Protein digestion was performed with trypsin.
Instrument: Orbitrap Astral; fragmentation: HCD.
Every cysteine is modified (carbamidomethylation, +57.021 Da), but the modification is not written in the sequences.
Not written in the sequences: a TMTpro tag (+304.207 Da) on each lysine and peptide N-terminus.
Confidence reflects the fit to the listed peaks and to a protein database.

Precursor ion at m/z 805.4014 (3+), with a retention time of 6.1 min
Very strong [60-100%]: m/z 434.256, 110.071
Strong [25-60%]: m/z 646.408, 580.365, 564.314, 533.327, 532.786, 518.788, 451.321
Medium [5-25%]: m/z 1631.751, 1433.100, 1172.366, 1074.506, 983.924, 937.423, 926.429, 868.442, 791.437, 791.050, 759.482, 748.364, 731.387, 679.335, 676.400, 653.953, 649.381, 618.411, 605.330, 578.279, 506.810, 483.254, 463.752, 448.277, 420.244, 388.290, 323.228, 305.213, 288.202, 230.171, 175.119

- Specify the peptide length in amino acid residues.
  Peptide length = 18 residues.

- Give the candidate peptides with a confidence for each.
  DLIHTGVANDHEEDFELR [99%]

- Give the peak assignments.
  175.119,y1+ +R
288.202,y2+ +L
564.314,y4+ +FE
679.335,y5+ +D
937.423,y7+ +EE
1074.506,y8+ +H
1631.751,y14+
420.244,b1+ +D
533.327,b2+ +L
646.408,b3+ +I
868.442,b13++
618.411,a3+
110.071,Imm-H
305.213,tag ion

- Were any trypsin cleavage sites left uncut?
  Missed sites: 0.